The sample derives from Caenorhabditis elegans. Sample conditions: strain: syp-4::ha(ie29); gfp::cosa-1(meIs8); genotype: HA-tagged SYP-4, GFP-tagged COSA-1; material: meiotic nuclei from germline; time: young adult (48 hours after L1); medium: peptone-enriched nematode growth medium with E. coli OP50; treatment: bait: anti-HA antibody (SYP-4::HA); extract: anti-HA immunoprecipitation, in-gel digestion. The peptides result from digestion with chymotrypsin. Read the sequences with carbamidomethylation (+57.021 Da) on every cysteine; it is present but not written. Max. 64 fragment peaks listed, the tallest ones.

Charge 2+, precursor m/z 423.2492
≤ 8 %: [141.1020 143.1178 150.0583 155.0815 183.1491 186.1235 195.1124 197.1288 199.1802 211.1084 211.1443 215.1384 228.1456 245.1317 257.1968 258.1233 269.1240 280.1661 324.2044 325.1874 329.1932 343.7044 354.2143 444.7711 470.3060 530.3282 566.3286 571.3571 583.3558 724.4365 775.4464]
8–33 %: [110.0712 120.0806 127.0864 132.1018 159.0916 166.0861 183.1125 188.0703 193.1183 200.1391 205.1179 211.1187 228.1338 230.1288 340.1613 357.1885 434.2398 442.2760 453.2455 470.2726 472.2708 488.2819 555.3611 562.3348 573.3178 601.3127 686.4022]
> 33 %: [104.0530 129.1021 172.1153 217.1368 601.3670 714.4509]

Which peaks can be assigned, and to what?
132.1018	y1+ +L
530.3282	y4+ +REI
601.3670	y5+ +A
714.4509	y6+ +L
245.1317	b2+ +ML
472.2708	b4+ +AR
601.3127	b5+ +E
583.3558	y5-H2O+
217.1368	a2+
573.3178	a5+
357.1885	int ARE
470.2726	int LARE
104.0530	imm(M)

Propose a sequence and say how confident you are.
MLAREIL [99%]

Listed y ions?
y1, y4, y5 and y6.